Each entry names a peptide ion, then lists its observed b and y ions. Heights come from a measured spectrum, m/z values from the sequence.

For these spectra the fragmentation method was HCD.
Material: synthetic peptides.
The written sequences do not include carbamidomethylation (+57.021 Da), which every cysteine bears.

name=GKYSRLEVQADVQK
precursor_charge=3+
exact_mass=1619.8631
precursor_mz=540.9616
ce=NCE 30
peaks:
147.113 | 74 (y1);
186.124 | 21 (b2);
275.171 | 16 (y2);
374.240 | 32 (y3);
417.727 | 5 (b7 2+);
467.261 | 11 (b8 2+);
489.267 | 11 (y4);
531.291 | 16 (b9 2+);
560.304 | 11 (y5);
566.809 | 11 (b10 2+);
624.323 | 100 (b11 2+);
636.849 | 21 (y11 2+);
673.857 | 37 (b12 2+);
688.362 | 16 (y6);
718.381 | 95 (y12 2+);
737.886 | 21 (b13 2+);
834.447 | 5 (b7);
933.515 | 5 (b8)

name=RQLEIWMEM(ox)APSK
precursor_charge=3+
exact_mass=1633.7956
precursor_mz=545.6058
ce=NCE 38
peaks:
147.113 | 10 (y1);
234.145 | 10 (y2);
285.167 | 6 (b2);
331.198 | 50 (y3);
398.251 | 13 (b3);
402.235 | 15 (y4);
413.732 | 3 (b6 2+);
527.294 | 100 (b4);
549.270 | 10 (y5);
640.378 | 47 (b5);
678.313 | 17 (y6);
809.353 | 16 (y7);
826.457 | 15 (b6);
957.497 | 2 (b7);
995.432 | 3 (y8)

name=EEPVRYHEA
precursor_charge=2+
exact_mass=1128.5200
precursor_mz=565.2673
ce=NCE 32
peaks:
219.098 | 3 (y2);
259.092 | 17 (b2);
356.156 | 6 (y3);
436.225 | 74 (y7 2+);
456.222 | 10 (b7 2+);
500.746 | 3 (y8 2+);
520.743 | 13 (b8 2+);
611.315 | 5 (b5);
675.321 | 11 (y5);
774.378 | 15 (b6);
871.442 | 100 (y7);
911.437 | 15 (b7)

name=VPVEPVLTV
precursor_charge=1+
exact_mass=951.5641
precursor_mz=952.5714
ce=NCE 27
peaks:
197.128 | 13 (b2);
219.134 | 1 (y2);
296.197 | 5 (b3);
332.218 | 7 (y3);
425.239 | 41 (b4);
522.292 | 23 (b5);
528.339 | 100 (y5);
621.361 | 50 (b6);
657.382 | 15 (y6);
734.445 | 56 (b7);
835.492 | 19 (b8);
853.503 | 12 (y8)

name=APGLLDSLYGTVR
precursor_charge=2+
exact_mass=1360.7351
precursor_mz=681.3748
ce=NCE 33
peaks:
169.097 | 25 (b2);
175.119 | 15 (y1);
226.119 | 54 (b3);
274.187 | 4 (y2);
339.203 | 35 (b4);
375.235 | 3 (y3);
432.257 | 22 (y4);
452.287 | 11 (b5);
567.314 | 5 (b6);
595.320 | 34 (y5);
645.856 | 61 (y12 2+);
654.346 | 2 (b7);
708.404 | 16 (y6);
767.430 | 1 (b8);
795.436 | 64 (y7);
910.463 | 100 (y8);
1023.547 | 90 (y9);
1136.631 | 14 (y10);
1193.652 | 51 (y11);
1290.705 | 3 (y12)

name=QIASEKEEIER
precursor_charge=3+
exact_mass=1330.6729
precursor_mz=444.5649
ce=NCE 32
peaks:
175.119 | 43 (y1);
209.126 | 2 (y3 2+);
242.150 | 5 (b2);
304.162 | 32 (y2);
313.187 | 4 (b3);
393.703 | 14 (b7 2+);
400.219 | 3 (b4);
402.217 | 42 (y6 2+);
417.246 | 45 (y3);
458.225 | 12 (b8 2+);
466.738 | 12 (y7 2+);
510.254 | 68 (y8 2+);
545.772 | 77 (y9 2+);
546.288 | 100 (y4);
602.314 | 5 (y10 2+);
675.331 | 93 (y5);
786.399 | 1 (b7);
803.426 | 28 (y6);
915.442 | 1 (b8);
932.468 | 7 (y7);
1019.500 | 4 (y8)

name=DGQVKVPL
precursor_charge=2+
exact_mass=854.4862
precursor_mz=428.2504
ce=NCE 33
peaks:
132.102 | 2 (y1);
173.056 | 12 (b2);
229.155 | 100 (y2);
301.114 | 26 (b3);
328.223 | 7 (y3);
400.183 | 13 (b4);
456.318 | 7 (y4);
528.278 | 5 (b5);
555.386 | 7 (y5);
627.346 | 28 (b6)

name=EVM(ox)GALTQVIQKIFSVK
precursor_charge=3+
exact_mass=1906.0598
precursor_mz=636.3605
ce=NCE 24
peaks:
147.113 | 2 (y1);
229.118 | 8 (b2);
333.213 | 1 (y3);
376.154 | 4 (b3);
425.263 | 1 (y7 2+);
480.282 | 2 (y4);
481.805 | 3 (y8 2+);
531.340 | 2 (y9 2+);
595.369 | 8 (y10 2+);
645.893 | 42 (y11 2+);
702.435 | 71 (y12 2+);
721.461 | 1 (y6);
737.953 | 15 (y13 2+);
766.464 | 100 (y14 2+);
839.982 | 35 (y15 2+);
849.519 | 2 (y7);
962.603 | 2 (y8)

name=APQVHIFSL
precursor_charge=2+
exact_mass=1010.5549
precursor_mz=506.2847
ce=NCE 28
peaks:
110.071 | 2 (immonium H);
132.102 | 30 (y1);
169.097 | 15 (b2);
219.134 | 82 (y2);
297.156 | 5 (b3);
323.687 | 9 (b6 2+);
366.202 | 15 (y3);
397.221 | 11 (b7 2+);
422.240 | 2 (y7 2+);
440.737 | 14 (b8 2+);
470.766 | 100 (y8 2+);
479.286 | 6 (y4);
533.283 | 29 (b5);
616.345 | 11 (y5);
646.367 | 45 (b6);
715.414 | 13 (y6);
793.436 | 51 (b7);
843.472 | 27 (y7);
880.468 | 20 (b8);
940.525 | 10 (y8)

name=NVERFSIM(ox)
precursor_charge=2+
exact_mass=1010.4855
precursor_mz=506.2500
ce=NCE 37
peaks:
166.053 | 100 (y1);
214.119 | 10 (b2);
279.137 | 12 (y2);
343.161 | 2 (b3);
499.262 | 11 (b4);
646.331 | 5 (b5);
669.339 | 7 (y5);
733.363 | 29 (b6);
798.381 | 35 (y6);
846.447 | 8 (b7);
897.450 | 3 (y7)

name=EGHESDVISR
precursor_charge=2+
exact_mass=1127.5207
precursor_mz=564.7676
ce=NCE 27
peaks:
175.119 | 4 (y1);
262.151 | 8 (y2);
324.130 | 23 (b3);
375.235 | 6 (y3);
453.173 | 13 (b4);
471.736 | 100 (y8 2+);
474.303 | 14 (y4);
500.246 | 26 (y9 2+);
540.205 | 3 (b5);
589.330 | 9 (y5);
655.232 | 5 (b6);
676.362 | 41 (y6);
754.300 | 4 (b7);
805.405 | 43 (y7);
867.384 | 3 (b8);
942.464 | 1 (y8);
954.416 | 1 (b9)

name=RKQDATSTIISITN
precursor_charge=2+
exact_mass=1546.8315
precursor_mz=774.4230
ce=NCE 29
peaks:
133.061 | 31 (y1);
234.108 | 100 (y2);
347.193 | 21 (y3);
434.225 | 23 (y4);
444.730 | 36 (b8 2+);
501.272 | 40 (b9 2+);
528.289 | 19 (b4);
557.814 | 41 (b10 2+);
601.330 | 55 (b11 2+);
708.396 | 44 (b13 2+);
1001.537 | 51 (b9);
1114.621 | 83 (b10);
1201.654 | 25 (b11);
1314.738 | 37 (b12)

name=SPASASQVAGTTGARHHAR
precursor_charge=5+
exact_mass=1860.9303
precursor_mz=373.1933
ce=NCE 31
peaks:
175.119 | 35 (y1);
185.092 | 19 (b2);
192.111 | 8 (y3 2+);
246.156 | 10 (y2);
256.129 | 24 (b3);
302.499 | 2 (y8 3+);
336.181 | 8 (y9 3+);
343.161 | 12 (b4);
355.188 | 2 (y10 3+);
374.210 | 6 (y6 2+);
383.215 | 16 (y3);
402.720 | 50 (y7 2+);
414.198 | 15 (b5);
453.244 | 64 (y8 2+);
501.230 | 6 (b6);
503.768 | 29 (y9 2+);
520.274 | 16 (y4);
532.279 | 100 (y10 2+);
567.797 | 60 (y11 2+);
629.289 | 8 (b7)